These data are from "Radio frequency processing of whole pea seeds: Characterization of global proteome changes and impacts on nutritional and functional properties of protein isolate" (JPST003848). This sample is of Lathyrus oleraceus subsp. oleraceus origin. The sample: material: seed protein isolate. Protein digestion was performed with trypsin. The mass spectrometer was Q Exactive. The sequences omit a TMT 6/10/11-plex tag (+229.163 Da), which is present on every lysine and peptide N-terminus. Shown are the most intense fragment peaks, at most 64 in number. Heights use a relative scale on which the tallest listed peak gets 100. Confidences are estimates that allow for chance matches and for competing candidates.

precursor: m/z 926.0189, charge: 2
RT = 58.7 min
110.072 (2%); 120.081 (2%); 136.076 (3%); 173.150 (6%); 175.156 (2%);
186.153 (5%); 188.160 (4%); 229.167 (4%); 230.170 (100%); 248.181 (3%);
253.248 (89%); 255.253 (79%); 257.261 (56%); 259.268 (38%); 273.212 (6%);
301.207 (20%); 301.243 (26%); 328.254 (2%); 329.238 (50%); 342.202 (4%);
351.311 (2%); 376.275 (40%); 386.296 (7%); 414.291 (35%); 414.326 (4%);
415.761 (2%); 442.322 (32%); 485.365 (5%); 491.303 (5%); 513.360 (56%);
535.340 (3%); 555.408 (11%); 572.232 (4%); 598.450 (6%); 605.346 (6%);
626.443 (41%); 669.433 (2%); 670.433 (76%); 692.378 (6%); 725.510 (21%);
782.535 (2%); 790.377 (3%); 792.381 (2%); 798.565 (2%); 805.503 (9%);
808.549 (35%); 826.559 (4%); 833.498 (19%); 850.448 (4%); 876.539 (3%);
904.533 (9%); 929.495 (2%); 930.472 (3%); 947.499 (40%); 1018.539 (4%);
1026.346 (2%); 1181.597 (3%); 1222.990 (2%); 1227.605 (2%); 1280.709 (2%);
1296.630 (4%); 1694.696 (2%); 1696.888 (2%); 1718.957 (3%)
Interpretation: VLLDYAPGTSNDK
Probability correct: 99%
Modifications: only the fixed ones
Formula: C77[13C]8H137N17[15N]2O26
Calculated mass: 1850.0191 Da
Precursor mass error: +2.2 ppm
Intensity explained: 45%
Observed mass: 1850.023 Da
Residues the ladder does not order: G8-T9
Explained peaks: 136.076 Imm-Y, 230.170 intact tag, 301.243 a1, 329.238 b1, 342.202 LLD internal, 376.275 y1, 414.326 a2, 442.322 b2, 491.303 y2, 555.408 b3, 572.232 PGTSND internal, 605.346 y3, 670.433 b4, 692.378 y4, 805.503 a5, 833.498 b5, 850.448 y6, 876.539 a6, 904.533 b6, 929.495 y7-H2O, 930.472 y7-NH3, 947.499 y7, 1018.539 y8, 1181.597 y9, 1296.630 y10